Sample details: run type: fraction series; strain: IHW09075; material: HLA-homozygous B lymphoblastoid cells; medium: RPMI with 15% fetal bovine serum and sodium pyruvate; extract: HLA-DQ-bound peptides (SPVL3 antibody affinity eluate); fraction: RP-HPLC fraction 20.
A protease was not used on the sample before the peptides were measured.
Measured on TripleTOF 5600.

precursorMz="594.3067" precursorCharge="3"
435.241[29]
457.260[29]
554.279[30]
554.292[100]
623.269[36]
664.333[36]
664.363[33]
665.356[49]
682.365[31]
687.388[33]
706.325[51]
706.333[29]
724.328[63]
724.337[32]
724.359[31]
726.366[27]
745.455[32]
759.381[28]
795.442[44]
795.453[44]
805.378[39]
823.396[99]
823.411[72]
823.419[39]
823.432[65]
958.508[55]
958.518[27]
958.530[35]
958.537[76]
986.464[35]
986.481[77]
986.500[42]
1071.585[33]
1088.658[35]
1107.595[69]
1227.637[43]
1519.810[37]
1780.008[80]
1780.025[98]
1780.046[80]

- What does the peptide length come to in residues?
  It has 15 residues.

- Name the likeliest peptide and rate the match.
  IHEDQTVYIQPSHLT
Conf.: 0.99
Next best: nothing close

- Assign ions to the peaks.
  y5 at 554.292 | y6 at 682.365 | y7 at 795.442 | y8 at 958.508 | b5 at 623.269 | b6 at 724.328 | b7 at 823.396 | b8 at 986.464 | b10 at 1227.637 | b12 2+ at 706.333 | y6-H2O at 664.333 | b6-H2O at 706.325 | b7-H2O at 805.378 | internal-PSHL at 435.241

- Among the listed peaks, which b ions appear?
  b5, b6, b7, b8, b10 and b12.

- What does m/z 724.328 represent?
  m/z 724.328: b6, the first 6 residues (IHEDQT), charge 1+.

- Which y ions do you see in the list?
  y5, y6, y7 and y8.

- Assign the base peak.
  The ion observed at m/z 554.292 is y5. It represents the last 5 residues (PSHLT), charge 1+.